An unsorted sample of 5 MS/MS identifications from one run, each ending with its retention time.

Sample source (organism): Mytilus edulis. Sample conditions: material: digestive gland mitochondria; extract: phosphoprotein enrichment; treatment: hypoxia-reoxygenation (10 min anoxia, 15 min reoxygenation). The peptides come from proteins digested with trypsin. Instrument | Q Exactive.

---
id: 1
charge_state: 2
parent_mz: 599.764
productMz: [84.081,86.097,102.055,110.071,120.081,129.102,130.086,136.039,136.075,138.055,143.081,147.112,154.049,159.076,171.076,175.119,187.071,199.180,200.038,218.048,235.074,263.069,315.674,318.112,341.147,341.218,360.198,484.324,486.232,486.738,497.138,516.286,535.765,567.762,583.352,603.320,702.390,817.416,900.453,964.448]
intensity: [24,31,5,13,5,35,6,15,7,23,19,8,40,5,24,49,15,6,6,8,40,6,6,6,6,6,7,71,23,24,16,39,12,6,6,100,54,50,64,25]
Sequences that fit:
- SM(ox)M(ox)DVSGVNAR (secure)
Marked peaks: 171.08: b2-CH4SO+; 175.12: y1+; 235.07: b2+; 263.07: int. M(ox)D; 318.11: b3-CH4SO+; 360.20: y3+; 497.14: b4+; 516.29: y5+; 567.76: precursor-CH4SO++; 603.32: y6+; 702.39: y7+; 817.42: y8+; 900.45: y9-CH4SO+; 964.45: y9+
Recorded at 24.2 min

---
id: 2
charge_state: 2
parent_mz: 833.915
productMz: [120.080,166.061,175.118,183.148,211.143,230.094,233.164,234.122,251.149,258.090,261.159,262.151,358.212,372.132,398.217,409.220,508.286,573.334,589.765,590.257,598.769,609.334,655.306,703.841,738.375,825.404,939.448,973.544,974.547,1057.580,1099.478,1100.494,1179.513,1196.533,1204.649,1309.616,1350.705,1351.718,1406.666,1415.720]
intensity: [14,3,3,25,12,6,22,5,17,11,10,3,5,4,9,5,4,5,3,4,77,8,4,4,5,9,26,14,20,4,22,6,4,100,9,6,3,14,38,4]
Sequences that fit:
- FIPLPC(cam)NSETVFSR (secure)
Marked peaks: 120.08: Imm-F; 175.12: y1+; 183.15: int. IP-CO; 211.14: int. IP; 230.09: int. PC(cam)-CO; 233.16: a2+; 258.09: int. PC(cam); 261.16: b2+; 262.15: y2+; 358.21: b3+; 372.13: int. PC(cam)N; 409.22: y3+; 508.29: y4+; 589.77: y10-H2O++; 590.26: y10-NH3++; 598.77: y10++; 609.33: y5+; 655.31: y11++; 703.84: y12++; 738.38: y6+; 825.40: y7+; 939.45: y8+; 1099.48: y9+; 1179.51: y10-NH3+; 1196.53: y10+; 1309.62: y11+; 1406.67: y12+
Recorded at 100.9 min

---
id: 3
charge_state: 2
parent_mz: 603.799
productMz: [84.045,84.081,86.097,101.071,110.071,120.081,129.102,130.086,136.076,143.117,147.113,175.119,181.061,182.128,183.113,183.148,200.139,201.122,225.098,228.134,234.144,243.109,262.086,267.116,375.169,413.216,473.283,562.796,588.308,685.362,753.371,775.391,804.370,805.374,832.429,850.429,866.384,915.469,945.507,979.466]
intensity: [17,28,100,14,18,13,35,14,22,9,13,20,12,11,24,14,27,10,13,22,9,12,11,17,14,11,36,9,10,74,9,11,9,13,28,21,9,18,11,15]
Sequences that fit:
- LNM(ox)FPDGGIAR (secure)
Marked peaks: 86.10: Imm-L/I; 120.08: Imm-F; 175.12: y1+; 200.14: a2+; 228.13: b2+; 262.09: int. NM(ox); 375.17: b3+; 473.28: y5+; 588.31: y6+; 685.36: y7+; 832.43: y8+; 915.47: y9-CH4SO+; 979.47: y9+
Recorded at 65.4 min

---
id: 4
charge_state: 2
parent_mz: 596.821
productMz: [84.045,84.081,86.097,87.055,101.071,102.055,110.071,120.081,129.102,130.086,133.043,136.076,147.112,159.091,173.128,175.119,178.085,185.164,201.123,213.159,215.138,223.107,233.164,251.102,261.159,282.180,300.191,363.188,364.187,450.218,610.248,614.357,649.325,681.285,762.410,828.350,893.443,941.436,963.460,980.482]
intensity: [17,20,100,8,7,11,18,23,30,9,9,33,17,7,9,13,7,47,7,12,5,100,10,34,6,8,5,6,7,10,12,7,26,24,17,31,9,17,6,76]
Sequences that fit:
- VISMISNVSSR (secure)
Marked peaks: 86.10: Imm-L/I; 87.06: Imm-N; 175.12: y1+; 185.16: a2+; 213.16: b2+; 282.18: b3-H2O+; 300.19: b3+; 649.33: y6+; 762.41: y7+; 893.44: y8+; 963.46: y9-NH3+; 980.48: y9+
Further peaks fit a co-eluting peptide: SYLFAC(cam)SSEK/2 at m/z 596.27, with 147.11: y1+; 251.10: b2+; 363.19: y3+; 364.19: b3+; 450.22: y4+; 610.25: y5+; 681.29: y6+; 828.35: y7+; 941.44: y8+
Recorded at 63.7 min

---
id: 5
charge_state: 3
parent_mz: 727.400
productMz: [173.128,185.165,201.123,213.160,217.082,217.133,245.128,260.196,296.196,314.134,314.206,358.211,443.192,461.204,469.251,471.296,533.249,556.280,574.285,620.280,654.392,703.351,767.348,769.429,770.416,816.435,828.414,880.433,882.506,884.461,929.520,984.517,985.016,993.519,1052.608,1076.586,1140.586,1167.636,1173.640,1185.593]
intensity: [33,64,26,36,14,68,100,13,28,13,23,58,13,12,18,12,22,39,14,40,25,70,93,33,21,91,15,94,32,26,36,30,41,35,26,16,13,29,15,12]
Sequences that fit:
- IVTVLDEDKDGIIDASHVLK (secure)
Marked peaks: 185.17: a2+; 213.16: b2+; 260.20: y2+; 296.20: b3-H2O+; 314.21: b3+; 556.28: b10-NH3++; 654.39: y6+; 769.43: y7+; 882.51: y8+; 884.46: y16++; 984.52: y18++; 985.02: y18++ isotope; 1052.61: y10+; 1167.64: y11+; 1185.59: b11+
Further peaks fit a co-eluting peptide: SEPFIIFSGGM(ox)PR/2 at m/z 727.36, with 217.08: b2+; 314.13: b3+; 461.20: b4+; 533.25: y5+; 574.29: b5+; 620.28: y6+; 767.35: y7+; 880.43: y8+; 993.52: y9+; 1140.59: y10+
Recorded at 101.7 min